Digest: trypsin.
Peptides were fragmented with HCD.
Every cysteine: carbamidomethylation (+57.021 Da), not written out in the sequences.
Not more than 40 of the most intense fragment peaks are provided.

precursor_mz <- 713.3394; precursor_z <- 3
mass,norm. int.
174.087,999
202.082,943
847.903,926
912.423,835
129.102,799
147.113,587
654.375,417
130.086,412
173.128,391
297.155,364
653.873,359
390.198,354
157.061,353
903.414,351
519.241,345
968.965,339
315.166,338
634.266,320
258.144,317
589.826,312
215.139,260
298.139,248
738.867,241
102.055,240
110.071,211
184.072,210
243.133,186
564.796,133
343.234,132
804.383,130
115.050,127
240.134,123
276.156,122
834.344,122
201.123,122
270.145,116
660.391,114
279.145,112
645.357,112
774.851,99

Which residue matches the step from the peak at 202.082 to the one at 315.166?
The spacing of 113.084 matches leucine or isoleucine (L/I), whose residue mass is 113.084.

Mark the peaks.
147.11 is y_1 +K | 276.16 is y_2 +E | 390.20 is y_3 +N | 519.24 is y_4 +E | 634.27 is y_5 +D | 834.34 is y_7 +AE | 738.87 is y_13^2 | 804.38 is y_14^2 +M | 847.90 is y_15^2 +S | 912.42 is y_16^2 +E | 968.97 is y_17^2 +L | 202.08 is b_2 +NS | 315.17 is b_3 +L | 129.10 is y_1-18 | 130.09 is y_1-17 | 258.14 is y_2-18 | 903.41 is y_16-18^2 | 184.07 is b_2-18 | 297.16 is b_3-18 | 298.14 is b_3-17 | 174.09 is a_2 | 173.13 is internal-SL-28 | 201.12 is internal-SL | 215.14 is internal-LE-28 | 243.13 is internal-LE | 102.06 is imm. E

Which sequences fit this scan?
1) NSLESMGVRTTKAEDENEK (very high)